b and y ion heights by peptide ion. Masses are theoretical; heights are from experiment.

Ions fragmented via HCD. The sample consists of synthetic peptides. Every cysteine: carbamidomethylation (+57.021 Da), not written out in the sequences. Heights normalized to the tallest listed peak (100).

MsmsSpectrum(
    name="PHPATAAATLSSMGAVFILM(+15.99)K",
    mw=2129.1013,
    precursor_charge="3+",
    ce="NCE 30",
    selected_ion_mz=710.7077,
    peak_list=[(1199.616,35,"y11"),(1112.584,24,"y10"),(1105.564,7,"b12"),(1025.552,27,"y9"),(931.500,16,"b10"),(894.512,100,"y8"),(837.490,23,"y7"),(818.416,60,"b9"),(805.903,6,"b17++"),(766.453,36,"y6"),(732.369,17,"b16++"),(717.368,47,"b8"),(682.835,22,"b15++"),(667.385,55,"y5"),(647.316,20,"b14++"),(646.331,39,"b7"),(575.294,8,"b6"),(520.316,31,"y4"),(509.769,6,"b11++"),(466.253,8,"b10++"),(409.711,26,"b9++"),(407.232,50,"y3"),(359.188,20,"b8++"),(294.148,38,"y2"),(235.119,74,"b2"),(147.113,25,"y1")]
)

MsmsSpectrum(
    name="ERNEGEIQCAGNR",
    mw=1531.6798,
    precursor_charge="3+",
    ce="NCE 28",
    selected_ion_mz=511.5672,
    peak_list=[(956.443,10,"b8"),(828.385,30,"b7"),(818.394,2,"y7"),(715.301,100,"b6"),(705.310,41,"y6"),(586.258,7,"b5"),(577.251,80,"y5"),(558.741,6,"b9++"),(529.237,4,"b4"),(478.725,4,"b8++"),(417.220,37,"y4"),(414.696,8,"b7++"),(409.701,7,"y7++"),(400.194,2,"b3"),(358.154,7,"b6++"),(353.158,9,"y6++"),(346.183,28,"y3"),(289.129,7,"y5++"),(175.119,6,"y1")]
)

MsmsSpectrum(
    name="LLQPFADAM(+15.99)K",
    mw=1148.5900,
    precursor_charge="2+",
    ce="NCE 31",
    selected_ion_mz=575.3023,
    peak_list=[(923.429,5,"y8"),(795.371,100,"y7"),(698.318,19,"y6"),(551.249,14,"y5"),(480.212,17,"y4"),(398.189,13,"y7++"),(365.185,12,"y3"),(355.234,13,"b3"),(349.663,4,"y6++"),(294.148,8,"y2"),(227.175,28,"b2")]
)

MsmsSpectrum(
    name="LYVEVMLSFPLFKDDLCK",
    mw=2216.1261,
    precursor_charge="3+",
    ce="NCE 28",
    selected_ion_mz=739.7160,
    peak_list=[(1613.807,2,"y13"),(1482.766,4,"y12"),(1369.682,15,"y11"),(1282.650,9,"y10"),(1135.582,45,"y9"),(1052.528,13,"y17++"),(1038.529,4,"y8"),(970.997,100,"y16++"),(925.445,7,"y7"),(921.462,68,"y15++"),(856.941,53,"y14++"),(848.459,2,"b7"),(807.407,70,"y13++"),(778.376,7,"y6"),(741.887,37,"y12++"),(735.375,4,"b6"),(685.345,30,"y11++"),(650.281,5,"y5"),(641.829,15,"y10++"),(604.334,6,"b5"),(568.294,28,"y9++"),(535.254,7,"y4"),(505.266,17,"b4"),(420.228,8,"y3"),(376.223,18,"b3"),(307.143,10,"y2"),(277.155,98,"b2"),(147.113,5,"y1")]
)

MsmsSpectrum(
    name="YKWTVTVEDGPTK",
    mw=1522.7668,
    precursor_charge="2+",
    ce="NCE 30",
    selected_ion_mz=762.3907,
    peak_list=[(1232.616,100,"y11"),(1122.547,5,"b9"),(1046.536,63,"y10"),(945.489,30,"y9"),(878.477,3,"b7"),(846.420,50,"y8"),(779.409,2,"b6"),(745.373,15,"y7"),(680.859,20,"y12++"),(678.361,8,"b5"),(646.304,15,"y6"),(579.293,7,"b4"),(517.262,11,"y5"),(478.245,30,"b3"),(402.235,39,"y4"),(345.213,4,"y3"),(292.166,56,"b2"),(147.113,4,"y1")]
)

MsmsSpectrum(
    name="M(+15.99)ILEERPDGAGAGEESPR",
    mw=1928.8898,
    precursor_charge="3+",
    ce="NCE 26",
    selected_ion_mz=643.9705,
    peak_list=[(930.428,5,"y10"),(891.935,8,"y17++"),(835.392,100,"y16++"),(802.369,5,"y8"),(788.397,2,"b6"),(778.850,39,"y15++"),(745.348,2,"y7"),(714.329,14,"y14++"),(674.310,9,"y6"),(649.808,4,"y13++"),(632.296,2,"b5"),(628.801,2,"b12++"),(617.289,2,"y5"),(593.282,3,"b11++"),(571.757,2,"y12++"),(564.771,1,"b10++"),(503.253,1,"b4"),(488.246,4,"y4"),(374.211,9,"b3"),(359.204,2,"y3"),(261.127,14,"b2")]
)